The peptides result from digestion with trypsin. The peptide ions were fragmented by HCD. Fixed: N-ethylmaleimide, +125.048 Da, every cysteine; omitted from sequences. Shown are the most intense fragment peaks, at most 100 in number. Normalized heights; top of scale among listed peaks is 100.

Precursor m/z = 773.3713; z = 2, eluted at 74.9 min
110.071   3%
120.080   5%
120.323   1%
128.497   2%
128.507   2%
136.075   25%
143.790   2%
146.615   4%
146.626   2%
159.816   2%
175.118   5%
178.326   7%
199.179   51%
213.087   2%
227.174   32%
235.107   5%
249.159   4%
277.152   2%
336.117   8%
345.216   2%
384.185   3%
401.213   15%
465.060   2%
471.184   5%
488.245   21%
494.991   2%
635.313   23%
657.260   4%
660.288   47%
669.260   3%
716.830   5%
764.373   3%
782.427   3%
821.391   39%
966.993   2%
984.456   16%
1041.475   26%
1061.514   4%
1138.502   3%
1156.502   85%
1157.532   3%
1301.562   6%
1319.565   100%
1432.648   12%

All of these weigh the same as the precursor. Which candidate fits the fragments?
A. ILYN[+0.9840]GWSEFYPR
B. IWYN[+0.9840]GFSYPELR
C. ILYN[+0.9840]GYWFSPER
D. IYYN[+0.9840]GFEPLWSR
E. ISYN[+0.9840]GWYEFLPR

Choice C (ILYN[+0.9840]GYWFSPER). Matching the b and y ions to the spectrum gives 9 for A, 3 for B, 13 for C, 4 for D and 3 for E.

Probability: 99%
Explained peaks: F immonium 120.08 | Y immonium 136.08 | y1 175.12 | a2 199.18 | b2 227.17 | FS internal 235.11 | LY-CO internal 249.16 | LY internal 277.15 | YN[+0.9840]G internal 336.12 | y3-NH3 384.19 | y3 401.21 | y4 488.25 | y5 635.31 | y10 2+ 660.29 | y11 2+ 716.83 | y6 821.39 | y7 984.46 | y8 1041.48 | y9-H2O 1138.50 | y9 1156.50 | y10-H2O 1301.56 | y10 1319.57 | y11 1432.65